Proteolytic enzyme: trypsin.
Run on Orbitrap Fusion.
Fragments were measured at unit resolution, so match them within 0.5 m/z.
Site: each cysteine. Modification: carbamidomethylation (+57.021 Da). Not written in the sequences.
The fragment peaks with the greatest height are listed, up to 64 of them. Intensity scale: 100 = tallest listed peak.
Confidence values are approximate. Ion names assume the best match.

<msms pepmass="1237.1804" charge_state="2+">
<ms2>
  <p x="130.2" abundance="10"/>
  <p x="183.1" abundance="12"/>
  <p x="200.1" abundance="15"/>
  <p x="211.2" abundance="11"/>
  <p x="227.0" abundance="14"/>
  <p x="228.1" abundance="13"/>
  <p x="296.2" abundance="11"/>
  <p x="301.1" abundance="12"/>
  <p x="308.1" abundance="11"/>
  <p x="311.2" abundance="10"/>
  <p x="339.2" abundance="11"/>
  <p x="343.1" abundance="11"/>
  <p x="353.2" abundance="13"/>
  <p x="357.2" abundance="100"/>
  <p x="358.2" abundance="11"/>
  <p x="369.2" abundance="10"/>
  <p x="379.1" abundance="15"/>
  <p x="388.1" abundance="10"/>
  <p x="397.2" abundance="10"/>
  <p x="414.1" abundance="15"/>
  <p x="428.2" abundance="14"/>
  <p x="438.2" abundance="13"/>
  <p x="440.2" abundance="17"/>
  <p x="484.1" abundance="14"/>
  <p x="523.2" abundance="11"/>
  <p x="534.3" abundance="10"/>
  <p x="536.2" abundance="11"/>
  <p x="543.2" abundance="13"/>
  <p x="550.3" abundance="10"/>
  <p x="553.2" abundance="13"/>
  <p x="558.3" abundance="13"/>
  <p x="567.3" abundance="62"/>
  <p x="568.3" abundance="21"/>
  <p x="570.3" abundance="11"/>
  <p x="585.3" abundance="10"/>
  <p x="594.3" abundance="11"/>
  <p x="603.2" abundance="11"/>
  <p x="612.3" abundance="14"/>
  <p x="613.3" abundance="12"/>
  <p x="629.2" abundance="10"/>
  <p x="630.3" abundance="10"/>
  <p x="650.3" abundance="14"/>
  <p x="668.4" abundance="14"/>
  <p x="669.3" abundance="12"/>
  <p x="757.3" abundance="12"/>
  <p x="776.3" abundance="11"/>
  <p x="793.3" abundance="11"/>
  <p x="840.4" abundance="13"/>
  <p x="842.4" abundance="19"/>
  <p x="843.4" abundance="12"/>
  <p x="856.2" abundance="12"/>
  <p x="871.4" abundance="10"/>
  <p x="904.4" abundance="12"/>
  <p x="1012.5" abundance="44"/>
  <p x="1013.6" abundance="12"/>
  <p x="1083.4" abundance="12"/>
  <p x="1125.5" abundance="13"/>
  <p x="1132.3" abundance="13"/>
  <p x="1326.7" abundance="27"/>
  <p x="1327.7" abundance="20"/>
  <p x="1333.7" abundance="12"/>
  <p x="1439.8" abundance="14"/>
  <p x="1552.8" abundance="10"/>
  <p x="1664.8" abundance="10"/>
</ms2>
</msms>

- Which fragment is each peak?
  357.2	y3
567.3	y5
668.4	y6
842.4	y8
1012.5	y10
1125.5	y11
1326.7	y13
1439.8	y14
1552.8	y15
543.2	b5
630.3	b6
793.3	b7
339.2	y3-H2O
550.3	y5-NH3
397.2	b4-H2O
612.3	b6-H2O
776.3	b7-NH3
904.4	b8-NH3
358.2	y3 M+1
568.3	y5 M+1
843.4	y8 M+1
1013.6	y10 M+1
1327.7	y13 M+1

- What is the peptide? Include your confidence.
  ELTAQSYQLLNSLGLSSTPIPLK
Confidence in the match: 99%

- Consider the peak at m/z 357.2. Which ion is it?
  It is y3 at m/z 357.2: the last 3 residues (PLK), charge 1+.